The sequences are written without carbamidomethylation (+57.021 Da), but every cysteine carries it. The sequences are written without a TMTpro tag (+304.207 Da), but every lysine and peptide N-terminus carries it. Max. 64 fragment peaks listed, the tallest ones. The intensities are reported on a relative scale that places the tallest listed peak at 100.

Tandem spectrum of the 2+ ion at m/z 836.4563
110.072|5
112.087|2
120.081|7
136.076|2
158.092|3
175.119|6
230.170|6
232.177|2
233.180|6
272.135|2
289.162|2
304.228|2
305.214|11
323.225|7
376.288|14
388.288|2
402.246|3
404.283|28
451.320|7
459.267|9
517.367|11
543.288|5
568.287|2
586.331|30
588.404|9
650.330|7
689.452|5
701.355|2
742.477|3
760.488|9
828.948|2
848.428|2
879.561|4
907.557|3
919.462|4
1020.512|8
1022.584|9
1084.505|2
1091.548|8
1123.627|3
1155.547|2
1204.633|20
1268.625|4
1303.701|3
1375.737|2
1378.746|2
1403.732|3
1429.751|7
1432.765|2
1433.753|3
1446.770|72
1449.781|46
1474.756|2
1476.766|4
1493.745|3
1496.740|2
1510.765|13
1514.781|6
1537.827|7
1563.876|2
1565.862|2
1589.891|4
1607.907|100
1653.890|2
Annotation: 175.119 y1 +R | 289.162 y3 +GG | 402.246 y4 +L | 650.330 y6 +TM(ox) | 1084.505 y10 | 1155.547 y11 +A | 1268.625 y12 +L | 404.283 b1 +V | 517.367 b2 +L | 588.404 b3 +A | 689.452 b4 +T | 760.488 b5 +A | 907.557 b6 +F | 1022.584 b7 +D | 1123.627 b8 +T | 158.092 y1-NH3 | 272.135 y3-NH3 | 586.331 y6-CH4SO | 701.355 y7-CH4SO | 848.428 y8-CH4SO | 919.462 y9-CH4SO | 1020.512 y10-CH4SO | 1091.548 y11-CH4SO | 1204.633 y12-CH4SO | 742.477 b5-H2O | 376.288 a1 | 879.561 a6 | 112.087 immonium R-NH3 | 120.081 immonium F | 305.214 cleaved tag
Candidate: VLATAFDTM(ox)LGGR
Estimated confidence: confident, 99%
Formula: C67[13C]7H123N17[15N]2O22S | Calculated mass: 1670.8986 Da | Precursor error: -0.3 ppm | Backbone bonds with an ion: 11 of 12 | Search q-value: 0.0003 | Protein match: Heat shock 70 kDa protein 4 (HSPA4, A0A9F2KW62) | Organism: Python bivittatus | Neutral mass: 1670.898 Da | Stretches of unproven order: none

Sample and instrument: This one is from Python bivittatus. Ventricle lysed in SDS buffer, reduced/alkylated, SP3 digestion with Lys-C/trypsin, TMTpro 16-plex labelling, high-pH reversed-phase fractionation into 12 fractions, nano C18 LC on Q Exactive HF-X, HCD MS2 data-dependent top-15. Sample details: material: heart ventricle tissue; mixed: pooled feeding timepoints (TMT multiplex). Digestion: trypsin. The spectra were recorded on Q Exactive HF-X. Fragments with a clear isotope pattern were recalculated as singly charged ions.